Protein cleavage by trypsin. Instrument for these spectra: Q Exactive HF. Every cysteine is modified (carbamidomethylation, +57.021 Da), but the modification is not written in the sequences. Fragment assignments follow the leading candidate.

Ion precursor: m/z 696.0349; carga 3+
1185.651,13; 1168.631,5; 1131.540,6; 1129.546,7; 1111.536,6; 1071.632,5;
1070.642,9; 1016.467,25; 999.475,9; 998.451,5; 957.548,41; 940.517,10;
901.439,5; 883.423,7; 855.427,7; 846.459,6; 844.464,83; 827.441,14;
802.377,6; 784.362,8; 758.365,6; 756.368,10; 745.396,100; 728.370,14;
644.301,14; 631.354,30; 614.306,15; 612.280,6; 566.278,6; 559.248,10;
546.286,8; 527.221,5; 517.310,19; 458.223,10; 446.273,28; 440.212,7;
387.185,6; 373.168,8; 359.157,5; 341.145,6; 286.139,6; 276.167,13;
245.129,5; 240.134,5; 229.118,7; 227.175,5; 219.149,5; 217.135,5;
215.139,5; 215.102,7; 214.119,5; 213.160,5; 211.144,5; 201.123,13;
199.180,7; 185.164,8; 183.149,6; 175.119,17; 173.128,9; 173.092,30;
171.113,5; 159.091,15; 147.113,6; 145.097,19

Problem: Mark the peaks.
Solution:
  175.119 y1 +R
  276.167 y2 +T
  446.273 y4 +GI
  517.310 y5 +A
  631.354 y6 +N
  745.396 y7 +N
  844.464 y8 +V
  957.548 y9 +L
  458.223 b5
  644.301 b6 +W
  802.377 b8 +GT
  1129.546 b11 +IDV
  728.370 y7-NH3
  827.441 y8-NH3
  940.517 y9-NH3
  440.212 b5-H2O
  784.362 b8-H2O
  1111.536 b11-H2O
  171.113 AV internal
  185.164 VL-CO internal
  201.123 ID-CO internal
  213.160 VL internal
  214.119 VN internal
  215.102 VD internal
  215.139 TI internal
  229.118 ID internal
  286.139 AVD internal
  387.185 AVDT internal
  159.091 immonium W

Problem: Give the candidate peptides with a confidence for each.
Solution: AAVDTWGTIDVLVNNAGITR [fairly high, 85%]; alternatively TAVDAWGTVDVLINNAGITR [very low, 5%]
More than one sequence is compatible with the scan.